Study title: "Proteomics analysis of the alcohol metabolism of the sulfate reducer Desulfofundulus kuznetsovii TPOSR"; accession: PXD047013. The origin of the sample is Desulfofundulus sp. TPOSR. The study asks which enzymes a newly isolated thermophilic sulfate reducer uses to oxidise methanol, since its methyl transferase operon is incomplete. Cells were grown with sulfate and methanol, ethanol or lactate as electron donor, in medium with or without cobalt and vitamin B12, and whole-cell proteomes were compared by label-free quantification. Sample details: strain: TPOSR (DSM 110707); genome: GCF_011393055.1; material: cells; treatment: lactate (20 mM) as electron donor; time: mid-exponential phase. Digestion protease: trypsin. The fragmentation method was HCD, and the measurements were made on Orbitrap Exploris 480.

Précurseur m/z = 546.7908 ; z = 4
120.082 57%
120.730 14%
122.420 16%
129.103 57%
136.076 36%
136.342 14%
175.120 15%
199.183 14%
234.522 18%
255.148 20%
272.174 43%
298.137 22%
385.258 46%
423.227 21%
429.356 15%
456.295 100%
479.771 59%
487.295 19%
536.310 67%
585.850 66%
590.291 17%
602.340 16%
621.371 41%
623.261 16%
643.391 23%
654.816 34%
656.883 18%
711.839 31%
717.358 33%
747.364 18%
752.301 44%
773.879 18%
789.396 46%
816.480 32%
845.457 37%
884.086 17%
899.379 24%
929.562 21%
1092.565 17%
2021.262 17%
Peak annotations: 175.120 y1 +R | 272.174 y2 +P | 385.258 y3 +L | 456.295 y4 +A | 816.480 y7 +FNV | 929.562 y8 +L | 643.391 y11^2 +IDK | 623.261 b5 | 752.301 b6 +E | 899.379 b7 +F | 255.148 y2-NH3 | 120.082 imm(F) | 136.076 imm(Y)
Peptide: GDRMYEFIDKLFNVALPR (very high)
PTMs: none
Chemical formula: C100H154N26O27S
Calculated mass: 2183.1197 Da
Error: +6.6 ppm
Backbone bonds with an ion: 9 of 17
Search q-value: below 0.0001
From protein: Large ribosomal subunit protein uL5 (rplE, A0A1M6G908)
Order not shown by the fragments: G1-Y5, I8-K10, F12-V14